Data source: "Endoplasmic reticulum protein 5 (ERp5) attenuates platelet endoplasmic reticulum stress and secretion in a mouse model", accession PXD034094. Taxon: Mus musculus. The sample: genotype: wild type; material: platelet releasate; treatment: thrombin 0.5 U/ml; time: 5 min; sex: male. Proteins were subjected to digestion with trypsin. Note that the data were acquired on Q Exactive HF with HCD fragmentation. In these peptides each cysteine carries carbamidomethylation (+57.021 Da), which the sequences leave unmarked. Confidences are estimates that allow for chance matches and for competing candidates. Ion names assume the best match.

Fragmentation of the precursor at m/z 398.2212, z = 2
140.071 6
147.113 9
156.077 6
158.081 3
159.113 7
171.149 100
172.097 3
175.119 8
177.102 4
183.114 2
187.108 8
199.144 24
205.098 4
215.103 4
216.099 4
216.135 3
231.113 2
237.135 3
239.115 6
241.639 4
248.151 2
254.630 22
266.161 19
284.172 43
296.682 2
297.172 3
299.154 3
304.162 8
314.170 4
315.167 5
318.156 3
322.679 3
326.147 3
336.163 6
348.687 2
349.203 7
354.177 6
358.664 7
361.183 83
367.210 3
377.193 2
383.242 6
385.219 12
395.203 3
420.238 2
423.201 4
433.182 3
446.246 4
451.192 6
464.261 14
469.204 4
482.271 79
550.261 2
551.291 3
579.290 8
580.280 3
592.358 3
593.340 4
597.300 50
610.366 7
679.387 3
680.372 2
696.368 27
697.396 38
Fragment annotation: y1 at 147.113, a2 at 171.149, b2 at 199.144, VD internal at 215.103, TH internal at 239.115, y4++ at 241.639, y2-H2O at 266.161, y2 at 284.172, y5++ at 299.154, b3 at 314.170, y6++ at 348.687, y3-H2O at 367.210, y3 at 385.219, DPTH internal at 451.192, y4-H2O at 464.261, y4 at 482.271, y5-H2O at 579.290, y5 at 597.300, y6 at 696.368
ID: VVDPTHK (firm, 99%)
Mods: none
Mass error: -1.0 ppm
Bonds covered: 6 of 6
Further peaks fit a co-eluting peptide: VSQVVHK, 2+, precursor 398.74. Ions: b2 at 187.108, b3 at 315.167, y3 at 383.242, y5 at 610.366, y6 at 697.396